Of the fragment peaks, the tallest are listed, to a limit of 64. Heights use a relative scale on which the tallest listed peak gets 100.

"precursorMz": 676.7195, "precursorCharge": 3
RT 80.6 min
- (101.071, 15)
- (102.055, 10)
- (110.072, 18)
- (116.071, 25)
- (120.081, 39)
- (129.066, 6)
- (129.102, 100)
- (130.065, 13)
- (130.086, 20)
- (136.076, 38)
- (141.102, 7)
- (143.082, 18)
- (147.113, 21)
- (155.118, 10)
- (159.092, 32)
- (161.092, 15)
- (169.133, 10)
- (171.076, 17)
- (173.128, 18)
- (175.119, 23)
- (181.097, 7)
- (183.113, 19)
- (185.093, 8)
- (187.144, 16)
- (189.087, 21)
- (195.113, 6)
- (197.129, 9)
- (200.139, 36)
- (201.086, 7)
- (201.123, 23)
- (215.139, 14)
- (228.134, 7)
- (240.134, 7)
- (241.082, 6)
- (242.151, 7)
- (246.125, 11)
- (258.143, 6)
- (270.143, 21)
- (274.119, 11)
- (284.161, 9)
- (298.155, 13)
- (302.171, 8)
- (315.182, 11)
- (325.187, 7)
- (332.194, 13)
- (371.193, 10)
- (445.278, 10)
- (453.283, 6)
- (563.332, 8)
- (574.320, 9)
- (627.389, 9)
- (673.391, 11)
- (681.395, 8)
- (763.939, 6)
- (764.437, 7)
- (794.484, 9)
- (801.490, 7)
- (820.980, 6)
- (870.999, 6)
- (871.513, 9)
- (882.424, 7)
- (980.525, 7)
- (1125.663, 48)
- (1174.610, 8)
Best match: STVTLSWKPVQKVEIGQK (confidence 99%)
Modified residues: none
Monoisotopic mass: 2027.1415 Da
Error: -2.4 ppm
Bonds covered: 11 of 17
Species: Homo sapiens
Observed mass: 2027.137 Da
Residues whose order the peaks leave open: S1-T2, T4-L5, S6-W7, P9-Q11, G16-Q17
Interpreted peaks:
- (101.071, 15) Imm-Q
- (102.055, 10) Imm-E
- (110.072, 18) ?
- (116.071, 25) ?
- (120.081, 39) ?
- (129.066, 6) ?
- (129.102, 100) y1-H2O
- (130.065, 13) ?
- (130.086, 20) y1-NH3
- (136.076, 38) ?
- (141.102, 7) ?
- (143.082, 18) ?
- (147.113, 21) y1
- (155.118, 10) ?
- (159.092, 32) Imm-W
- (161.092, 15) a2
- (169.133, 10) ?
- (171.076, 17) b2-H2O
- (173.128, 18) ?
- (175.119, 23) ?
- (181.097, 7) ?
- (183.113, 19) ?
- (185.093, 8) ?
- (187.144, 16) ?
- (189.087, 21) b2
- (195.113, 6) ?
- (197.129, 9) ?
- (200.139, 36) ?
- (201.086, 7) ?
- (201.123, 23) ?
- (215.139, 14) ?
- (228.134, 7) ?
- (240.134, 7) ?
- (241.082, 6) ?
- (242.151, 7) ?
- (246.125, 11) ?
- (258.143, 6) y2-NH3
- (270.143, 21) b3-H2O
- (274.119, 11) ?
- (284.161, 9) int. TVT-H2O
- (298.155, 13) ?
- (302.171, 8) int. TVT
- (315.182, 11) ?
- (325.187, 7) int. PVQ
- (332.194, 13) y3
- (371.193, 10) b4-H2O
- (445.278, 10) y4
- (453.283, 6) int. KPVQ
- (563.332, 8) y10^2
- (574.320, 9) y5
- (627.389, 9) y11^2
- (673.391, 11) y6
- (681.395, 8) int. PVQKVE
- (763.939, 6) y13^2
- (764.437, 7) y13^2 13C
- (794.484, 9) ?
- (801.490, 7) y7
- (820.980, 6) ?
- (870.999, 6) y15^2
- (871.513, 9) ?
- (882.424, 7) ?
- (980.525, 7) ?
- (1125.663, 48) y10
- (1174.610, 8) ?

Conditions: Origin (species): Homo sapiens. The sample: strain: HUVEC (primary human umbilical vein endothelial cells); material: endothelial cells; treatment: interleukin 1-beta; extract: nuclear protein fraction; method: label-free DDA, Q Exactive. Proteolysis: trypsin. Tandem mass spectra were obtained by HCD.